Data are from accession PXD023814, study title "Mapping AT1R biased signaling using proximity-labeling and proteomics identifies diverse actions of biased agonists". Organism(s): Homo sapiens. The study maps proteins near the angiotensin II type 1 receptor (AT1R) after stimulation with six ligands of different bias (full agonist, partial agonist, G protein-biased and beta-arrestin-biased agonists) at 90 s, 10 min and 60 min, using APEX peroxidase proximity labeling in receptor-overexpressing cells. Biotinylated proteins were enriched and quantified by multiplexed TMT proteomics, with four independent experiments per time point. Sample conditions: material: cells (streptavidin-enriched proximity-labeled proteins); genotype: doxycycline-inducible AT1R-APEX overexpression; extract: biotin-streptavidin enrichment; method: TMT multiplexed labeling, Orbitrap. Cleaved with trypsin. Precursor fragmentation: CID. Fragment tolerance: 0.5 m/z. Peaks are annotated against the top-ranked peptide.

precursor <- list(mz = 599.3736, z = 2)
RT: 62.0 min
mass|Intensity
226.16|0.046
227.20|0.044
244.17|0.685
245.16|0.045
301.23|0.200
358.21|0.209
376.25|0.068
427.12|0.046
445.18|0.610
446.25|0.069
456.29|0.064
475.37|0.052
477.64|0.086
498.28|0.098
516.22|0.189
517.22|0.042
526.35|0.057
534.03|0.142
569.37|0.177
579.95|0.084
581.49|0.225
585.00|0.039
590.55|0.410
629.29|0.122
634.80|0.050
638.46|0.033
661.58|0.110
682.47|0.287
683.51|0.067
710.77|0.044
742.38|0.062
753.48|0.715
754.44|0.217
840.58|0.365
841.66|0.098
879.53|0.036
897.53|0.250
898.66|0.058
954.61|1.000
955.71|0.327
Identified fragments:
954.61 b8+
753.48 b5+
244.17 y2+
445.18 y5+
590.55 precursor-H2O++
840.58 b6+
955.71 b8+ 13C
682.47 b4+
897.53 b7+
754.44 b5+ 13C
358.21 y4+
301.23 y3+
516.22 y6+
569.37 b3+
629.29 y7+
498.28 y6-H2O+
841.66 b6+ 13C
446.25 y5+ 13C
683.51 b4+ 13C
456.29 b2+
742.38 y8+
898.66 b7+ 13C
427.12 y5-H2O+
226.16 y2-H2O+
517.22 y6+ 13C
879.53 b7-H2O+
Call: (tmt)-LIILASGGPQ, 0.99
Molecular formula: C52[13C]4H97N12[15N]O15
Calculated monoisotopic mass: 1196.7332 Da
Error: -0.4 ppm
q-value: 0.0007
From protein: Catenin beta-1 (CTNNB1, P35222)
Protein's organism: Homo sapiens
Measured neutral mass: 1196.733 Da
Cleavage: one end was not made by the enzyme
Order not fixed by the main ion series: L1-I2, P9-Q10